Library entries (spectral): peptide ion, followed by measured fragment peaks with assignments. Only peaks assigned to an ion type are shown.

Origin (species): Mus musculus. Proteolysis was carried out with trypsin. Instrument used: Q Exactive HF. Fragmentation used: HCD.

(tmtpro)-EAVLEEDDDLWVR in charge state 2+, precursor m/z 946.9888
159.0924 : 0.24 [imm. W]
175.1197 : 0.38 [y1]
257.1621 : 0.09 [y2-NH3]
274.1882 : 0.06 [y2]
305.2153 : 0.08 [cleaved tag]
406.2658 : 0.07 [a1]
434.2592 : 0.36 [b1]
460.2686 : 0.08 [y3]
505.2963 : 0.32 [b2]
573.3535 : 1.00 [y4]
604.3663 : 0.37 [b3]
688.3821 : 0.59 [y5]
717.4506 : 0.12 [b4]
803.4102 : 0.41 [y6]
918.4387 : 0.09 [y7]
1047.4817 : 0.11 [y8]
1289.6012 : 0.10 [y10]
1320.6147 : 0.26 [b9]
1388.6680 : 0.09 [y11]
1459.7145 : 0.36 [y12]
Est. probability: 99%